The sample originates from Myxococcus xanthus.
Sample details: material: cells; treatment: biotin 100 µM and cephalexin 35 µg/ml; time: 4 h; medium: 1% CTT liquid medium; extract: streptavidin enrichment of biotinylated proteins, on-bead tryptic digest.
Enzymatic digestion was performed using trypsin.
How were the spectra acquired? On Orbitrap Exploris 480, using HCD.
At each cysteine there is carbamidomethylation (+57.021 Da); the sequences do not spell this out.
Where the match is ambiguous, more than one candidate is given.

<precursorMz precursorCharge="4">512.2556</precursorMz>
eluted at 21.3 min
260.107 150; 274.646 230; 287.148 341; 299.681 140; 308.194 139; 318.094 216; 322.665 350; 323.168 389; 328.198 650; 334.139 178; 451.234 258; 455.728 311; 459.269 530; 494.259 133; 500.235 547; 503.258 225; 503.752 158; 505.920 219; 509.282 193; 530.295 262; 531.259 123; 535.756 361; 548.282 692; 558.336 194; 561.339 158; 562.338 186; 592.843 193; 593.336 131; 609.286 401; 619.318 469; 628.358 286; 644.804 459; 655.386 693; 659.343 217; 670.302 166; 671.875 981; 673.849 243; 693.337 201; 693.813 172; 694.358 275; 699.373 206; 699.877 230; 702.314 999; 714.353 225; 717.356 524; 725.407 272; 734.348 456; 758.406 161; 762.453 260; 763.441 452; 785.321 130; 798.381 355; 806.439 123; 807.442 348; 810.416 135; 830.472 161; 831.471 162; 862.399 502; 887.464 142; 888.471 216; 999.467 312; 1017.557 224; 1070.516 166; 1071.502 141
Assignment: VKSQSLDAFAHQDAPFER
Posterior probability: 99%
Close rivals: nothing close
Mods: none
Chemical formula: C90H136N26O29
Calculated monoisotopic mass: 2044.9967 Da
Matched intensity: 38%
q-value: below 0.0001
Protein match: Non-ribosomal peptide synthetase/polyketide synthase (MXAN_3779, Q1D5W2)
Taxon: Myxococcus xanthus
Measured neutral mass: 2044.993 Da
Marked peaks:
260.107 150 <unassigned>; 274.646 230 <y4(2+)>; 287.148 341 <unassigned>; 299.681 140 <unassigned>; 308.194 139 <unassigned>; 318.094 216 <unassigned>; 322.665 350 <unassigned>; 323.168 389 <unassigned>; 328.198 650 <unassigned>; 334.139 178 <int(DAF)>; 451.234 258 <y3>; 455.728 311 <unassigned>; 459.269 530 <unassigned>; 494.259 133 <unassigned>; 500.235 547 <y8(2+)>; 503.258 225 <unassigned>; 503.752 158 <unassigned>; 505.920 219 <unassigned>; 509.282 193 <unassigned>; 530.295 262 <b5>; 531.259 123 <y4-NH3>; 535.756 361 <y9(2+)>; 548.282 692 <y4>; 558.336 194 <unassigned>; 561.339 158 <unassigned>; 562.338 186 <unassigned>; 592.843 193 <unassigned>; 593.336 131 <unassigned>; 609.286 401 <y10(2+)>; 619.318 469 <y5>; 628.358 286 <unassigned>; 644.804 459 <y11(2+)>; 655.386 693 <unassigned>; 659.343 217 <unassigned>; 670.302 166 <unassigned>; 671.875 981 <unassigned>; 673.849 243 <unassigned>; 693.337 201 <unassigned>; 693.813 172 <y12-NH3(2+)>; 694.358 275 <unassigned>; 699.373 206 <unassigned>; 699.877 230 <unassigned>; 702.314 999 <y12(2+)>; 714.353 225 <b13(2+)>; 717.356 524 <unassigned>; 725.407 272 <unassigned>; 734.348 456 <y6>; 758.406 161 <b7>; 762.453 260 <unassigned>; 763.441 452 <unassigned>; 785.321 130 <unassigned>; 798.381 355 <b15(2+)>; 806.439 123 <unassigned>; 807.442 348 <unassigned>; 810.416 135 <unassigned>; 830.472 161 <unassigned>; 831.471 162 <unassigned>; 862.399 502 <y7>; 887.464 142 <unassigned>; 888.471 216 <unassigned>; 999.467 312 <y8>; 1017.557 224 <unassigned>; 1070.516 166 <y9>; 1071.502 141 <unassigned>